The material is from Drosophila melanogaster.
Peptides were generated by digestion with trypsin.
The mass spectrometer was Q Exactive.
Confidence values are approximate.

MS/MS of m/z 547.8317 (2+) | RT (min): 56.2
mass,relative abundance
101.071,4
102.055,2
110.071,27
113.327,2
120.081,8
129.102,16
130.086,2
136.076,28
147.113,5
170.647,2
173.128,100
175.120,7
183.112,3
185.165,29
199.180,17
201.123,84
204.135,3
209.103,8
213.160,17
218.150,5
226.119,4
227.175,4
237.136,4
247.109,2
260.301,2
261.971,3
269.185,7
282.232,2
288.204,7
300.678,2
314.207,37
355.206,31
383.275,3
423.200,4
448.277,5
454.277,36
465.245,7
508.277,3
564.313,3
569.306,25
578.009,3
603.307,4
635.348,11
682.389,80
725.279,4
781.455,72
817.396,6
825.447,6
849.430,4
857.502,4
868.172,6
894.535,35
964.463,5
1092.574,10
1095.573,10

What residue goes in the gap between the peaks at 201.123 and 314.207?
The peaks are 113.084 apart, matching leucine or isoleucine (L/I) with residue mass 113.084.

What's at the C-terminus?
Residue: lysine (K).

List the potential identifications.
  SLIVIDVHAK, probability 0.99

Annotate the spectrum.
* 110.07 = immonium H
* 129.10 = y1-H2O
* 130.09 = y1-NH3
* 147.11 = y1
* 173.13 = a2
* 183.11 = b2-H2O
* 185.17 = int IV-CO
* 199.18 = int LI-CO
* 201.12 = b2
* 209.10 = int HA
* 213.16 = int IV
* 218.15 = y2
* 227.18 = int LI
* 237.14 = int VH
* 314.21 = b3
* 355.21 = y3
* 423.20 = int DVHA
* 454.28 = y4
* 465.25 = int IDVH
* 569.31 = y5
* 682.39 = y6
* 781.46 = y7
* 894.54 = y8

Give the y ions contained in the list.
y1, y2, y3, y4, y5, y6, y7 and y8.

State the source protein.
Dynein heavy chain at 62B (Dhc62B, Q7KVA7), residues 1187 to 1196.

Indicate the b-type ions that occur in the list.
b2 and b3.